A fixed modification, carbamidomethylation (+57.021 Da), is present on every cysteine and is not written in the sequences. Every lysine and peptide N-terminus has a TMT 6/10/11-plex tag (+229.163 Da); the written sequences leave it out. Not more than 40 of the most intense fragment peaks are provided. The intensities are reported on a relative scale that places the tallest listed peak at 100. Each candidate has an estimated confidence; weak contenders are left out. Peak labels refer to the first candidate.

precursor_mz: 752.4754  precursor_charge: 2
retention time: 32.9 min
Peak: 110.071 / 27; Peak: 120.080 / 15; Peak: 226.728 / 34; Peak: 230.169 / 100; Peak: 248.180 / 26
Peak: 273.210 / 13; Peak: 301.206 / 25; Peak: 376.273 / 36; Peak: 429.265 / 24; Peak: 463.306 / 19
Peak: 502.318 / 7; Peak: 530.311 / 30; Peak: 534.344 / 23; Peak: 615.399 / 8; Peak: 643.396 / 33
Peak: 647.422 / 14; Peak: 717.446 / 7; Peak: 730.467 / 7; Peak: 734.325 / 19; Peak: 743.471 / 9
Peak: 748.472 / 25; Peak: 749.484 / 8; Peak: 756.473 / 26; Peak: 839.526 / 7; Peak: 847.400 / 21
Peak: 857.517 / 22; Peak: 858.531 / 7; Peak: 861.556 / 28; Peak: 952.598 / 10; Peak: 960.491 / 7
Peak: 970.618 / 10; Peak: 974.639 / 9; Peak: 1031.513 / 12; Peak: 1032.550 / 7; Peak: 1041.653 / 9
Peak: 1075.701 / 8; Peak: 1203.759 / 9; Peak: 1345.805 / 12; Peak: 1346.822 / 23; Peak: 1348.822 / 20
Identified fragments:
ion	m/z
tag ion	230.169
a1	273.210
b1	301.206
y1	376.273
b2	429.265
y2	463.306
a3	502.318
b3	530.311
y3	534.344
a4	615.399
b4	643.396
y4	647.422
y5-H2O	730.467
prec-H2O++	743.471
y5	748.472
y5 isotope	749.484
b5	756.473
b6-H2O	839.526
b6	857.517
b6 isotope	858.531
y6	861.556
b7-H2O	952.598
b7	970.618
y7	974.639
b8	1041.653
y8	1075.701
y9	1203.759
Top candidate: AQTILTLASK
Chance of being right: 99%
PTMs: only the fixed ones
Formula: C62[13C]8H124N14[15N]2O19
Mass error: -5.0 ppm
Intensity explained: 69%
Bonds covered: 9 of 9
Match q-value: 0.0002

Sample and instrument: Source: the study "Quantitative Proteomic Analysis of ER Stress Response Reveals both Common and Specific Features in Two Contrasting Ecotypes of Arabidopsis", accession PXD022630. The sample was sourced from Arabidopsis thaliana. Recorded for this sample: material: whole seedlings. Protein digestion was performed with trypsin. Data were collected with HCD fragmentation on Q Exactive.